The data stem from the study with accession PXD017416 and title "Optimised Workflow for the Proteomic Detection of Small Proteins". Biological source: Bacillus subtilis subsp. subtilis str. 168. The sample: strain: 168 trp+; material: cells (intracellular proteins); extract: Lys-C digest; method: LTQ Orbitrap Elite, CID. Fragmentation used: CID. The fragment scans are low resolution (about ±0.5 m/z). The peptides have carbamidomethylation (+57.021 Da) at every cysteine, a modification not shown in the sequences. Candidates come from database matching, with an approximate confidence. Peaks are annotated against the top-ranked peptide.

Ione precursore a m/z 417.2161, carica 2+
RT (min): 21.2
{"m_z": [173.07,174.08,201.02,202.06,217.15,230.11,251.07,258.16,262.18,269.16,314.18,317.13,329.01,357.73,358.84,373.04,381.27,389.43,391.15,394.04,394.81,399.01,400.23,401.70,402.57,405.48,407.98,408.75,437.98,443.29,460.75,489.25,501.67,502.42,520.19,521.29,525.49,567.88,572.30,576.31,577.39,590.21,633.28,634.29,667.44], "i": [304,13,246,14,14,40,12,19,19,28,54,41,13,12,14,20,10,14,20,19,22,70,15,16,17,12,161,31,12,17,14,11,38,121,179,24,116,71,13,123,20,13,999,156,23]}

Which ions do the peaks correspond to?
520.19 [y4], 633.28 [y5 +L], 317.13 [y5^2], 201.02 [b2 +SL], 314.18 [b3 +L], 173.07 [a2], 407.98 [prec-H2O^2], 521.29 [y4 isotope], 634.29 [y5 isotope]

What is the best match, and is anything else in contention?
SLLEEDK, 95%

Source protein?
Phosphoglycerate kinase (pgk, P40924), residues 236 to 242.

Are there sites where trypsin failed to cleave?
No.